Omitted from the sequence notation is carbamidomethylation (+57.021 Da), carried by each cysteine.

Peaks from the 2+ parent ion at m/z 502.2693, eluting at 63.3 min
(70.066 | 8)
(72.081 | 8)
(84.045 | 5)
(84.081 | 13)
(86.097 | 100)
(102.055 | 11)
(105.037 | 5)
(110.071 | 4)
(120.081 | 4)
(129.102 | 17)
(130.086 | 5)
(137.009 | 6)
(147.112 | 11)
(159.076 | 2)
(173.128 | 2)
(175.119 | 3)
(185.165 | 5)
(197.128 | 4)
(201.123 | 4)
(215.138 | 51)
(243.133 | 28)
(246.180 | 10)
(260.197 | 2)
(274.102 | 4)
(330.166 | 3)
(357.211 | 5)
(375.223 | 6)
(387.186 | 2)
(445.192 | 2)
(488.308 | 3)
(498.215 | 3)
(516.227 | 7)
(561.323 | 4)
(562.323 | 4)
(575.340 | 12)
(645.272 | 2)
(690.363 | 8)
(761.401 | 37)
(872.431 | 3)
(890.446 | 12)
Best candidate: LEADSLEVK
Confidence in the match: firm
PTMs: none
Formula: C43H74N10O17
Theoretical neutral mass: 1002.5233 Da
Mass error: +0.7 ppm
Explained intensity: 87%
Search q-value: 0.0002
Observed mass: 1002.524 Da
Marked peaks: y1 (147.11), y2 (246.18), y3 (375.22), y4 (488.31), y5 (575.34), y6 (690.36), y7 (761.40), y8 (890.45), b2 (243.13), b5 (516.23), y1-H2O (129.10), y1-NH3 (130.09), y3-H2O (357.21), y8-H2O (872.43), b5-H2O (498.22), a2 (215.14), int SL-CO (173.13), int SL (201.12), int ADS (274.10), int SLE (330.17), int ADSL (387.19), int DSLE (445.19), immonium V (72.08), immonium E-H2O (84.05), immonium K-NH3 (84.08), immonium L/I (86.10), immonium E (102.06)

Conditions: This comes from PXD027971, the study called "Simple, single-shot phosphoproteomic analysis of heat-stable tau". The study covers Macaca mulatta and Rattus norvegicus. The sample: material: dorsolateral prefrontal cortex; time: 15.5 years of age; age group: young; extract: heat-stable fraction, total lysate (unenriched). The proteins had been digested by trypsin. Spectra were acquired on Q Exactive.